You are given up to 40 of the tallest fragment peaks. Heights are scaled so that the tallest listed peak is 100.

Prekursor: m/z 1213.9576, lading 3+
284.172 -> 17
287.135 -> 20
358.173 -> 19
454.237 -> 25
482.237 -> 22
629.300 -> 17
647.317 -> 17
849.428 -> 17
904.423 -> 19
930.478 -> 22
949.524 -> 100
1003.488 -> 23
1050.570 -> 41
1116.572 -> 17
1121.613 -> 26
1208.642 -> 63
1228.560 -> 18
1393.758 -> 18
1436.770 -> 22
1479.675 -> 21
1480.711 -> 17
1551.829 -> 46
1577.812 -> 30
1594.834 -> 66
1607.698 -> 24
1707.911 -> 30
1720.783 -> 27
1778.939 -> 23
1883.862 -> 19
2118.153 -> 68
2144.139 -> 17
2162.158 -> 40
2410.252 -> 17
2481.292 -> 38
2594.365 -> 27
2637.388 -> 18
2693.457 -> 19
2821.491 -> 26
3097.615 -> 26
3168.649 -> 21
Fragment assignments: nothing assigned
Top candidate: none found
Observed mass: 3638.851 Da

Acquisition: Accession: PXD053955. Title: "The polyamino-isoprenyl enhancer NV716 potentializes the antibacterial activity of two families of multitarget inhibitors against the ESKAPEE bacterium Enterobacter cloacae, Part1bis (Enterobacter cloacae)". The sample under study is from Enterobacter cloacae. Sample details: strain: ATCC 23355; material: cell lysate; extract: streptavidin enrichment of click-labelled proteins. Digestion protease: trypsin. Spectra from Q Exactive Plus. Fragments with a clear isotope pattern were recalculated as singly charged ions.